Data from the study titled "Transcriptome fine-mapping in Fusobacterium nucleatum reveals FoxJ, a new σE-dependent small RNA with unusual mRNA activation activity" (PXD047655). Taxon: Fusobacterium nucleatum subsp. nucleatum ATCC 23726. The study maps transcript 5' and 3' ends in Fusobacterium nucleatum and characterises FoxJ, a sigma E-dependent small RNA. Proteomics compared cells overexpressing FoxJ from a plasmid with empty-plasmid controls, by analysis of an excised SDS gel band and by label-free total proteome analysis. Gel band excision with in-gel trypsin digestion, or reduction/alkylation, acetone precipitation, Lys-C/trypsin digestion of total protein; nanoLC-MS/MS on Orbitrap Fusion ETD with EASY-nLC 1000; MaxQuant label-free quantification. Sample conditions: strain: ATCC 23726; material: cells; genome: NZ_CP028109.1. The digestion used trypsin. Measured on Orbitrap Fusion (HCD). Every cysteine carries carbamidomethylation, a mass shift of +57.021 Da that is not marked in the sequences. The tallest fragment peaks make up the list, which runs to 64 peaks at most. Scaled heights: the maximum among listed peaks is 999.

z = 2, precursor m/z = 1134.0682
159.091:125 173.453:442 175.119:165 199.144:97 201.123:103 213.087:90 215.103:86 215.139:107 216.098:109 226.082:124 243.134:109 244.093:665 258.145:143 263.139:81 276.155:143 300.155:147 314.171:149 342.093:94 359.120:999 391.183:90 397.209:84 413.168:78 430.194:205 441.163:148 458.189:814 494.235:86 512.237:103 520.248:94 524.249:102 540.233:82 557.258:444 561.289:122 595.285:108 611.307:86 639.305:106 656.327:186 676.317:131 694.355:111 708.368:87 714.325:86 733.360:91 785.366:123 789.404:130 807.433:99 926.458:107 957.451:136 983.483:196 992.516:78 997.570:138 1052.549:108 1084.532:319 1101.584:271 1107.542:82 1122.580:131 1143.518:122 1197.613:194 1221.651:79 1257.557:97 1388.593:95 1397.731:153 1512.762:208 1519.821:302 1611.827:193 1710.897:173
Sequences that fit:
#1 NEDVVVVDSLITGHIDAVDEK: 90%
PTMs: none
Formula: C97H159N25O37
Theoretical neutral mass: 2266.1329 Da
Intensity explained: 65%
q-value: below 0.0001
Protein match: UDP-glucose 4-epimerase (galE, D5RCY1)
Taxon: Fusobacterium nucleatum
Precursor neutral mass: 2266.122 Da
Residues whose order the peaks leave open: N1-E2, A17-V18, E20-K21
Marked peaks:
y2	276.155
y3	391.183
y5	561.289
y6	676.317
y7	789.404
y8	926.458
y9	983.483
y10	1084.532
y11	1197.613
y13	1397.731
y14	1512.762
y15	1611.827
y16	1710.897
b2	244.093
b3	359.120
b4	458.189
b5	557.258
b6	656.327
b9	957.451
y2-H2O	258.145
b2-H2O	226.082
b3-NH3	342.093
b4-NH3	441.163
b5-NH3	540.233
b6-NH3	639.305
a2	216.098
a4	430.194
int VV	199.144
int SL	201.123
int DV	215.103
int IT	215.139
int IDA	300.155
int DVV	314.171